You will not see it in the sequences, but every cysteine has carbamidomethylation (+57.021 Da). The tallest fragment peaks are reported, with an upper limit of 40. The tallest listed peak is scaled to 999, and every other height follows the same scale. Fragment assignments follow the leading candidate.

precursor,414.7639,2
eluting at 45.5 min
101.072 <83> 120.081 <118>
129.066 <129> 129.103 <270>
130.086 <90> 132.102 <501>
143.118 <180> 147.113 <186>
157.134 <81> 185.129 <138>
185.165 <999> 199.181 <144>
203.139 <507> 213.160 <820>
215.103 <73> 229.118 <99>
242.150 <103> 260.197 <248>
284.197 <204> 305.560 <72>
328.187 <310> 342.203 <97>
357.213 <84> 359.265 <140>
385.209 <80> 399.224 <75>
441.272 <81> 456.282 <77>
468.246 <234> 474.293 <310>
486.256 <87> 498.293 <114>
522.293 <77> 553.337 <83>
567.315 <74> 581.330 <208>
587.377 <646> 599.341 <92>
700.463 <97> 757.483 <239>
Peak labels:
147.113 y1
260.197 y2
359.265 y3
474.293 y4
587.377 y5
700.463 y6
757.483 y7
129.066 b2
242.150 b3
129.103 y1-H2O
130.086 y1-NH3
456.282 y4-H2O
101.072 a2
284.197 int(GII)
328.187 int(IDV)
342.203 int(IID)
399.224 int(GIID)
441.272 int(IIDV)
Candidate: AGIIDVIK - very high
Molecular formula: C38H69N9O11 | Error: +1.9 ppm | Share of listed intensity explained: 41% | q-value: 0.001 | Protein: Chitinase-like protein 3 (Chil3, O35744) | Residues: 185-192 | Precursor neutral mass: 827.513 Da | Specificity: one end was not made by the enzyme

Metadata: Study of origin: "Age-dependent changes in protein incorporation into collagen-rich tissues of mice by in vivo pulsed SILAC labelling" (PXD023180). Species sampled: Mus musculus. Sample conditions: treatment: pulsed SILAC heavy lysine diet. Cleaved with trypsin. Spectra were acquired by HCD fragmentation.